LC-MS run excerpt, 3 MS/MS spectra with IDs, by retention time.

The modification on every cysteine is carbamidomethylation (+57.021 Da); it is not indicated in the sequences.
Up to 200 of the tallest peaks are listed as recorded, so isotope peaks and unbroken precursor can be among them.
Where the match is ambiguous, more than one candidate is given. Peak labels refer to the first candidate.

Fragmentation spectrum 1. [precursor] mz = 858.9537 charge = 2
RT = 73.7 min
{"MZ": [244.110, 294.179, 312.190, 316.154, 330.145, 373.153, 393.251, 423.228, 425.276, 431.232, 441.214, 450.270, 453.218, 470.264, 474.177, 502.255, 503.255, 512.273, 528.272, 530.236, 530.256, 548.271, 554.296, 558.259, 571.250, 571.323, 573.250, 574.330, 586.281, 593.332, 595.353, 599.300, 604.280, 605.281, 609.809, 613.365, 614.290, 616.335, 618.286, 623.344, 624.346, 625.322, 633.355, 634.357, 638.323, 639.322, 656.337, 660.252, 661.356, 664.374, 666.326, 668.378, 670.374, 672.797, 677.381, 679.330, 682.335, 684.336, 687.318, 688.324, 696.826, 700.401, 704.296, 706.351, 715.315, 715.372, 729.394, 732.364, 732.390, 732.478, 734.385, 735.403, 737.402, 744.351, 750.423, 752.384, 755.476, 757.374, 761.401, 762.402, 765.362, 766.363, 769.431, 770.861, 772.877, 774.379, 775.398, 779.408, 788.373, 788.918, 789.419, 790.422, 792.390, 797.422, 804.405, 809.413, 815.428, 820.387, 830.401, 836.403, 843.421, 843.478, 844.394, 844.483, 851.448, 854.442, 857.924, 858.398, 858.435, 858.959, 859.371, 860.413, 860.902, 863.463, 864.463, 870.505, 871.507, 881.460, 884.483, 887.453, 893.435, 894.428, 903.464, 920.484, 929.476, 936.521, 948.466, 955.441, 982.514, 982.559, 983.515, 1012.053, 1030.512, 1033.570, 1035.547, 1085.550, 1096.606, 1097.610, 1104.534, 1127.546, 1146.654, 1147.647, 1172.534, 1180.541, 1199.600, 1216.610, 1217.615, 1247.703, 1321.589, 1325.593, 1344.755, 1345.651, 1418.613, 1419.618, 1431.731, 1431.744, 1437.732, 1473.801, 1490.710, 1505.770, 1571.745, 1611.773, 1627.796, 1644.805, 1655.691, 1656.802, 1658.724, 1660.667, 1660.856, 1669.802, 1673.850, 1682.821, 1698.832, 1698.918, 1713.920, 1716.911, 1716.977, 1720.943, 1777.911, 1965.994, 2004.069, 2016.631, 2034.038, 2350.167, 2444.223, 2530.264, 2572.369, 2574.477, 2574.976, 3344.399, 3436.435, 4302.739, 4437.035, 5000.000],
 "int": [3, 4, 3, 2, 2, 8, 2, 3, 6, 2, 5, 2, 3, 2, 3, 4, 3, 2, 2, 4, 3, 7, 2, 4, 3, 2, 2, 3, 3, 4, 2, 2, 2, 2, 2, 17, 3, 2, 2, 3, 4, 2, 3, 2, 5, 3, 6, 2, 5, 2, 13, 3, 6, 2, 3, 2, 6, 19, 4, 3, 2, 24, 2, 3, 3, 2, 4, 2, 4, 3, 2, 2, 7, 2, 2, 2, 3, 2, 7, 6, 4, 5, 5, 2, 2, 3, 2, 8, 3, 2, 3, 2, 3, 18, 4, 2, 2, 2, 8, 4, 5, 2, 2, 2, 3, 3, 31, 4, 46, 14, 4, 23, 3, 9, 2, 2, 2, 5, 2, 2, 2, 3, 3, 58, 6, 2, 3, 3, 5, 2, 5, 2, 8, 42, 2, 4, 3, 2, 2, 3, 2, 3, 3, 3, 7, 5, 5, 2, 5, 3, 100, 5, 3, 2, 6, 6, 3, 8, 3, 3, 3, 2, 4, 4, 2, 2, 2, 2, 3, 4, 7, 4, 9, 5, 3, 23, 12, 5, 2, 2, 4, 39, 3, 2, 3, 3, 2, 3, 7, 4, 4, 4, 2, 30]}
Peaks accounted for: 613.365 y6, 700.401 y7 +S, 863.463 y8 +Y, 920.484 y9 +G, 1033.570 y10 +L, 1146.654 y11 +I, 1247.703 y12 +T, 624.346 y12^2, 1344.755 y13 +P, 1473.801 y14 +E, 737.402 y14^2, 244.110 b2 +GW, 373.153 b3 +E, 571.250 b5 +PT, 684.336 b6 +I, 797.422 b7 +L, 854.442 b8 +G, 1104.534 b10 +YS, 423.228 y8-H2O^2, 903.464 y9-NH3, 664.374 y13-NH3^2, 666.326 b6-H2O, 779.408 b7-H2O, 656.337 a6, 294.179 internal-PTI-H2O, 312.190 internal-PTI, 425.276 internal-PTIL, 864.463 y8 M+1, 1147.647 y11 M+1
ID: GWEPTILGYSPQGALK [confident, 99%]
Formula: C80H121N19O23
Matched intensity: 35%
Probable second peptide in the scan: ALLGDCGFMAANLYAK, charge 2, m/z 857.92; its peaks: 470.264 b5, 687.318 b7, 881.460 y8, 1085.550 y10

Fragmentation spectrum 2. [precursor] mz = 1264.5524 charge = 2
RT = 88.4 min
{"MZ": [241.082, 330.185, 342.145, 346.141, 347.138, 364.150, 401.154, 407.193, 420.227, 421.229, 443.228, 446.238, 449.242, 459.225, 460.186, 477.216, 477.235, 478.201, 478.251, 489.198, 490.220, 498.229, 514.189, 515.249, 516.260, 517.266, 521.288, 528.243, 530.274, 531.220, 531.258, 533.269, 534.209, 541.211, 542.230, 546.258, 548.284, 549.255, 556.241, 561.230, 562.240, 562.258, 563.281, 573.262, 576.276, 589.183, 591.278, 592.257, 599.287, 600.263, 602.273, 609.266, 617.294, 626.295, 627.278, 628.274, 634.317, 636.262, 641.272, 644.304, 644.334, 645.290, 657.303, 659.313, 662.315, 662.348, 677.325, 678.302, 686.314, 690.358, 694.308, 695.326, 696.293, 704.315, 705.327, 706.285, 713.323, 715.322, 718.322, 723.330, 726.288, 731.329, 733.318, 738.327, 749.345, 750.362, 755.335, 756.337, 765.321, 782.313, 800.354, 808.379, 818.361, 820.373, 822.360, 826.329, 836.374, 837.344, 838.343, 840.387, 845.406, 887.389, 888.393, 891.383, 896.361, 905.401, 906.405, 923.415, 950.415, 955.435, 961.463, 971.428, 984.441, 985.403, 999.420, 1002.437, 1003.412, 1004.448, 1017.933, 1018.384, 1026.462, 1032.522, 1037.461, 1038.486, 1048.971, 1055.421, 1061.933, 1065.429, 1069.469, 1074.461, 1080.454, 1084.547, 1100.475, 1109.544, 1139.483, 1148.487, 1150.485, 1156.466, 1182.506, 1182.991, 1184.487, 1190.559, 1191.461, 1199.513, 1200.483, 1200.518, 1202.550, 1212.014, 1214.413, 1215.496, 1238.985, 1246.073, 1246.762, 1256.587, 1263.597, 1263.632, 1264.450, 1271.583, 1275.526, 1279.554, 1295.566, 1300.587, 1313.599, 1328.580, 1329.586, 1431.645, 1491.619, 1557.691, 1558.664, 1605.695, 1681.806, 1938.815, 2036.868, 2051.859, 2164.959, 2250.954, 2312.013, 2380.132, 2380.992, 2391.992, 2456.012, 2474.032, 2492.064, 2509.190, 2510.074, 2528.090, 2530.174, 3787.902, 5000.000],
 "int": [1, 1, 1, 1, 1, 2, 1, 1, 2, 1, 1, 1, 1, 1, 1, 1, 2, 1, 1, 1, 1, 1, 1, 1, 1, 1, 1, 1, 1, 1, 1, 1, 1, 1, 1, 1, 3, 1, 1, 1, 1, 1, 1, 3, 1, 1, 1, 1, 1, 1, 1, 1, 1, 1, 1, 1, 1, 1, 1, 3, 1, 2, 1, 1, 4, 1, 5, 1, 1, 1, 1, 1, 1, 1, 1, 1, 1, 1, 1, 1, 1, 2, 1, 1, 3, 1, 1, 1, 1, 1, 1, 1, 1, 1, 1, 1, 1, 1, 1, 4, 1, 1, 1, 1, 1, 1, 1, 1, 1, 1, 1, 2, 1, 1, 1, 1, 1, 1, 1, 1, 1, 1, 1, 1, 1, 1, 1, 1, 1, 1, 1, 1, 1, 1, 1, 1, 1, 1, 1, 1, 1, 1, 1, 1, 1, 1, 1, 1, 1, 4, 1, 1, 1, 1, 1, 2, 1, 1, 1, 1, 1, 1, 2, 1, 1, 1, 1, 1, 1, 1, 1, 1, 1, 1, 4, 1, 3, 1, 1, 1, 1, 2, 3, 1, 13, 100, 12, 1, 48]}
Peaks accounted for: 420.227 y3 +WSK, 548.284 y4 +Q, 677.325 y5 +E, 840.387 y6 +Y, 971.428 y7 +M, 1100.475 y8 +E, 1215.496 y9 +D, 1328.580 y10 +I, 1605.695 y12 +NY, 2051.859 y17, 2164.959 y18 +L, 2312.013 y19 +F, 364.150 b3 +ESF, 477.235 b4 +L, 591.278 b5 +N, 662.315 b6 +A, 749.345 b7 +S, 836.374 b8 +S, 923.415 b9 +S, 1037.461 b10 +N, 1313.599 b12 +YI, 530.274 y4-H2O, 531.258 y4-NH3, 659.313 y5-H2O, 838.343 y13-NH3^2, 1074.461 y18-NH3^2, 346.141 b3-H2O, 459.225 b4-H2O, 573.262 b5-H2O, 644.304 b6-H2O, 645.290 b6-NH3, 731.329 b7-H2O, 818.361 b8-H2O, 905.401 b9-H2O, 1182.506 b11-H2O, 449.242 a4, 563.281 a5, 634.317 a6, 808.379 a8, 2528.090 p, 446.238 internal-FLNA, 489.198 internal-IDEM, 531.220 internal-EQWS, 421.229 y3 M+1, 906.405 b9-H2O M+1
ID: ESFLNASSSNYIDEMYEQWSK [confident, 99%]
Formula: C111H158N26O40S
Matched intensity: 57%

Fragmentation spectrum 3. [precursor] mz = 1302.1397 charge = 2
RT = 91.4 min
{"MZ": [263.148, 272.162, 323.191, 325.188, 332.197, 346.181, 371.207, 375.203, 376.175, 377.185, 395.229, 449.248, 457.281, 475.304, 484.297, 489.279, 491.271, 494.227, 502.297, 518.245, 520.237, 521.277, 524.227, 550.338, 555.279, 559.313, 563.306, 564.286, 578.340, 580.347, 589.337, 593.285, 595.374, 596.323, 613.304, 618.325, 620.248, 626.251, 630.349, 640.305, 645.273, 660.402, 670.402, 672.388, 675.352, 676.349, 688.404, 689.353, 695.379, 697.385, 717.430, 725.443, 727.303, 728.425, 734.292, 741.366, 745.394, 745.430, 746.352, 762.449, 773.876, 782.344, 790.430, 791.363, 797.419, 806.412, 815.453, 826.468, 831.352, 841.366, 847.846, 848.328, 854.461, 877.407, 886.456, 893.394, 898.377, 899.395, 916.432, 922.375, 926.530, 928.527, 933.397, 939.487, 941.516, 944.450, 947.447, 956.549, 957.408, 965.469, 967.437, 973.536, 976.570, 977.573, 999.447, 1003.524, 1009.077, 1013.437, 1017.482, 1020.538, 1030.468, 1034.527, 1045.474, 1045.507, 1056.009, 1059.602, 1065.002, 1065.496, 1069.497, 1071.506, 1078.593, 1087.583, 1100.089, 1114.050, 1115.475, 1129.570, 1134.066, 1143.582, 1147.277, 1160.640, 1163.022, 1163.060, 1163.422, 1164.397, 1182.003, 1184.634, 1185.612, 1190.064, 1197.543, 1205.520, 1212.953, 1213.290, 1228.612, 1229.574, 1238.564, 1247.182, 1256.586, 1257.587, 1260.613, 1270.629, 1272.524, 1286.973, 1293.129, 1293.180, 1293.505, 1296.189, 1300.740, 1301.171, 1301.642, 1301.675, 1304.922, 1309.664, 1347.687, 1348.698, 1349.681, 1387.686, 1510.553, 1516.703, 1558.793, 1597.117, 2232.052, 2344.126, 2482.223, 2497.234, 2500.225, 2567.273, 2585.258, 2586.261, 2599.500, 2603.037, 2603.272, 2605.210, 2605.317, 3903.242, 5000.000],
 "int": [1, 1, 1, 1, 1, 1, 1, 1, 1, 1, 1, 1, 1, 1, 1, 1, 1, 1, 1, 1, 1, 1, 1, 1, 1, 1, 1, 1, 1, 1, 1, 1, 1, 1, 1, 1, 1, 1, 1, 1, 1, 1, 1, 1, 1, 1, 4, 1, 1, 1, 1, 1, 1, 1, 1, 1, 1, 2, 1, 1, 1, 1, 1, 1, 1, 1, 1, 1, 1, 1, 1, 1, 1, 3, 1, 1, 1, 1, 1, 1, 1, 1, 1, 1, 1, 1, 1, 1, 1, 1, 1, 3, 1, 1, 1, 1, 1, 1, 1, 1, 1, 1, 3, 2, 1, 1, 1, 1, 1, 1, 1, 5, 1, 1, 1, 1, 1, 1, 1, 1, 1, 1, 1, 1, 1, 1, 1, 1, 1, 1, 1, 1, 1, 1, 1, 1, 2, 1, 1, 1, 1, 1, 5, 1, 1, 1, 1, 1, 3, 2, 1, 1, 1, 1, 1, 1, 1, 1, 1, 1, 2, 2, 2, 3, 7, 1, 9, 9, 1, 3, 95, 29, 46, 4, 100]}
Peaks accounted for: 376.175 y3 +NDK, 675.352 y5 +WL, 877.407 y7 +SD, 1045.507 y9 +PA, 1256.586 y11 +PN, 1516.703 y13 +PY, 1065.002 y20^2, 1228.612 y23^2 +LLT, 589.337 b6, 688.404 b7 +V, 745.430 b8 +G, 973.536 b10 +LD, 1087.583 b11 +N, 1184.634 b12 +P, 1347.687 b13 +Y, 1558.793 b15 +PN, 1238.564 y11-H2O, 999.447 y18-NH3^2, 1056.009 y20-H2O^2, 1163.060 y22-H2O^2, 457.281 b4-H2O, 670.402 b7-H2O, 717.430 a8, 1293.129 p-H2O^2, 2603.272 p, 676.349 y5 M+1, 1257.587 y11 M+1, 1348.698 b13 M+1
ID: FLLTGGVGLDNPYPNPASDWLNDK [fairly confident, 90%]
Formula: C119H175N29O37
Matched intensity: 30%

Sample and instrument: Sample source (organism): Adineta vaga. Recorded for this sample: material: whole animal soluble protein extract. Enzymatic digestion was performed using trypsin. Acquisition instrument: timsTOF Pro.